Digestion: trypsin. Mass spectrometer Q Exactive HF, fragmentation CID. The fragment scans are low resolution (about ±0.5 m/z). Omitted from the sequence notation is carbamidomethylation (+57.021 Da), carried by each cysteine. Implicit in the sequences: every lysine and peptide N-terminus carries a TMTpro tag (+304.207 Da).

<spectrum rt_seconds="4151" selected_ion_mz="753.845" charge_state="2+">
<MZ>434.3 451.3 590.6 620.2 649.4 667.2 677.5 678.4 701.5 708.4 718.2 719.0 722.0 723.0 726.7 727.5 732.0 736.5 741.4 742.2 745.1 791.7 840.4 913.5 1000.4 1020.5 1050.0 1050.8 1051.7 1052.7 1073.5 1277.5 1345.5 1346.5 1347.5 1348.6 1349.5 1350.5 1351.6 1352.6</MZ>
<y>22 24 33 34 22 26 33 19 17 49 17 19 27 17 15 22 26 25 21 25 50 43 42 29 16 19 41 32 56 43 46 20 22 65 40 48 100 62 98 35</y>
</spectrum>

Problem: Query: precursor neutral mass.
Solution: 1505.675 Da, from (m/z − 1.00728) × 2.

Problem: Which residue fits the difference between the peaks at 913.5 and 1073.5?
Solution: The gap equals 160.0 and corresponds to cysteine (C) with carbamidomethylation, which has a residue mass of 160.0.

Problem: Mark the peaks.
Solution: 667.2 -> y5; 913.5 -> y7; 1073.5 -> y8; 434.3 -> b1; 741.4 -> b3; 840.4 -> b4; 1000.4 -> b5; 649.4 -> y5-H2O; 745.1 -> parent-H2O(2+)

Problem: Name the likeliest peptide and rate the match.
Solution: ECFVCTACR
ID confidence: 99%

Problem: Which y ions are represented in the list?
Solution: y5, y7 and y8.

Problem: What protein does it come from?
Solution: Four and a half LIM domains protein 2 (FHL2, Q14192), residues 184 to 192.

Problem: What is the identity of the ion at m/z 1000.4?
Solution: That's b5 at m/z 1000.4, in other words the first 5 residues (ECFVC), charge 1+.

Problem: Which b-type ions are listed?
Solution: b1, b3, b4 and b5.